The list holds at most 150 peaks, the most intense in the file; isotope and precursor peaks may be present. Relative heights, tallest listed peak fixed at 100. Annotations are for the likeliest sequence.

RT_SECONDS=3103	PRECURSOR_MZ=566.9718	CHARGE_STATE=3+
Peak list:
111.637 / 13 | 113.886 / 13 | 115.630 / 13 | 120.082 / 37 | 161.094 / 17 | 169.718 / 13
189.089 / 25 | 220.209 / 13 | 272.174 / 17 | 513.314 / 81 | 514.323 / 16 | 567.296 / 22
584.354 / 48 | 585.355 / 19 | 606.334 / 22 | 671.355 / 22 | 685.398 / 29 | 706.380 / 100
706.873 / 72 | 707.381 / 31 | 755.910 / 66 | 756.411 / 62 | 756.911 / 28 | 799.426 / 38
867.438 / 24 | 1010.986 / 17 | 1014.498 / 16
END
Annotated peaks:
m/z 706.380: y13^2+
m/z 513.314: y5
m/z 755.910: y14^2+
m/z 756.411: y14^2+ isotope
m/z 584.354: y6
m/z 799.426: y15^2+
m/z 120.082: imm. F
m/z 685.398: y7
m/z 756.911: y14^2+ 2nd isotope
m/z 189.089: b2
m/z 867.438: b8
m/z 585.355: y6 isotope
m/z 272.174: y2
m/z 161.094: a2
m/z 1014.498: b9
Ranked matches:
  TSVAEMLLFTAGAIPR with a sodium ion in place of a proton (+21.982 Da); the site is not settled (0.90)
Source protein: Elongation factor G (C3Y92_19550, A0A4P6HPS9) | Residues: 22-37

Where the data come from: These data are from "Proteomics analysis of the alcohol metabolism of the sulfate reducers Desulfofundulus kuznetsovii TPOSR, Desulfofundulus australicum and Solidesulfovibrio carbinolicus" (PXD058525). Recorded for this sample: material: cells; genotype: wild type; treatment: electron donor: methanol; dose: 20 mM; medium: sulfate basal medium with cobalt and vitamin B12; time: mid-exponential phase. Protease: trypsin. Instrument: Orbitrap Exploris 480; fragmentation: HCD.